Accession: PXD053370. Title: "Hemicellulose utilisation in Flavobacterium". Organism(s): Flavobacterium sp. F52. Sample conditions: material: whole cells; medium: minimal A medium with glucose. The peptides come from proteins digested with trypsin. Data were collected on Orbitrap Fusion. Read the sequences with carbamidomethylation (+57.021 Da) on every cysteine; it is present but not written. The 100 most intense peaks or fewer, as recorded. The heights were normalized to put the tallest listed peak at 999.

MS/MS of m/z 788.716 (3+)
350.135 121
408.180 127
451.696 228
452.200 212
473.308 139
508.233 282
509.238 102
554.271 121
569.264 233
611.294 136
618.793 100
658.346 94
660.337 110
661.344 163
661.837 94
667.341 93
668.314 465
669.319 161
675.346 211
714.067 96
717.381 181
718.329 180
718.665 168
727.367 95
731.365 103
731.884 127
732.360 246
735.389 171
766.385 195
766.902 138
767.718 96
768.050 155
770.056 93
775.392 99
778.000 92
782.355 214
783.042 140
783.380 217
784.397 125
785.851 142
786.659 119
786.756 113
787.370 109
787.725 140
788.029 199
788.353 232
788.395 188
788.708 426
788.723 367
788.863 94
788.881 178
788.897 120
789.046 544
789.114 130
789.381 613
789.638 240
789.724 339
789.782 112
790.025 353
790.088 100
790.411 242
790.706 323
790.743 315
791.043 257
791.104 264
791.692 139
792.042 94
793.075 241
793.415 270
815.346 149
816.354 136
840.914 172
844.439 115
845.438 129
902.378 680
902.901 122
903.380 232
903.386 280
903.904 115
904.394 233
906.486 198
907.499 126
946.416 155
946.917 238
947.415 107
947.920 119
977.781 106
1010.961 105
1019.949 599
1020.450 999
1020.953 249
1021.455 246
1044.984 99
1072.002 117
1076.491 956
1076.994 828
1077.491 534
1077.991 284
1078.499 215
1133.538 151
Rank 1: VLIFSPHPDDDIISM[Oxidation]GGTFMR, 99%
Theoretical neutral mass: 2363.1290 Da; Backbone bonds with an ion: 12 of 20; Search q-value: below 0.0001; Precursor neutral mass: 2363.126 Da
Peak labels: 1020.450 y18 2+ iso1, 1076.491 y19 2+, 1076.994 y19 2+ iso1, 902.378 y8, 1019.949 y18 2+, 1077.491 y19 2+ iso2, 668.314 y6, 1077.991 y19 2+ iso3, 508.233 y9 2+, 903.386 y8 iso1, 1020.953 y18 2+ iso2, 1021.455 y18 2+ iso3, 946.917 y17 2+ iso1, 904.394 y8 iso2, 903.380 y8 iso1, 451.696 y8 2+, 783.380 parent-NH3 3+ iso1, 452.200 y8 2+ iso1, 675.346 b12 2+, 766.385 b14-H2O 2+, 669.319 y6 iso1, 946.416 y17 2+, 815.346 y7, 785.851 y14 2+, 783.042 parent-NH3 3+, 473.308 b4, 611.294 y5, 816.354 y7 iso1, 408.180 y7 2+, 731.884 b13 2+, 902.901 y16 2+, 554.271 y4, 947.920 y17 2+ iso3, 947.415 y17 2+ iso2, 1010.961 y18-H2O 2+, 618.793 b11 2+, 775.392 b14 2+